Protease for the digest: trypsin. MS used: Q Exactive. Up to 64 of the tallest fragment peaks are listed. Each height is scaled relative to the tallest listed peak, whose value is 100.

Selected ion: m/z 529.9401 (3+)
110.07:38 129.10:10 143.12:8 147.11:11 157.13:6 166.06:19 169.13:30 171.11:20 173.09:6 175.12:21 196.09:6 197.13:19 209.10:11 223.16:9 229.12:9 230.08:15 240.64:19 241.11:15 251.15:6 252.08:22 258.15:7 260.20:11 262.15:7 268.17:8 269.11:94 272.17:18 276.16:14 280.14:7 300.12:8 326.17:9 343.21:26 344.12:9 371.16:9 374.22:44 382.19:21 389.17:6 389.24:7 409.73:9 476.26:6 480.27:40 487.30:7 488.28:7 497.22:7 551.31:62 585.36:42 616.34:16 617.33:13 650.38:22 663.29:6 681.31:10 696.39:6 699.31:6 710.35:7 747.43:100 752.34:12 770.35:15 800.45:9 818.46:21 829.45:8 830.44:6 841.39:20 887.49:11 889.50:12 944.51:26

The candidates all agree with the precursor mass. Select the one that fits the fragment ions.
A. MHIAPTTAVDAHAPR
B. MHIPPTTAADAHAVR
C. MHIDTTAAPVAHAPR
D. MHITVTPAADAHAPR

(C)

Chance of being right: 99%
Annotated peaks: 110.07 imm. H | 143.12 internal-VA-28 | 169.13 internal-PV-28 | 171.11 internal-VA | 173.09 internal-TA | 175.12 y1 | 197.13 internal-PV | 209.10 internal-AH | 223.16 internal-HI-28 | 229.12 internal-ID | 240.64 y4^2 | 241.11 a2 | 251.15 internal-HI | 268.17 internal-APV | 269.11 b2 | 272.17 y2 | 276.16 y5^2 | 280.14 internal-AHA | 343.21 y3 | 374.22 y7^2 | 382.19 b3 | 389.17 internal-DTTA | 409.73 y8^2 | 476.26 internal-PVAHA | 480.27 y4 | 497.22 b4 | 551.31 y5 | 650.38 y6 | 681.31 b6-18 | 699.31 b6 | 747.43 y7 | 752.34 b7-18 | 770.35 b7 | 818.46 y8 | 841.39 b8 | 889.50 y9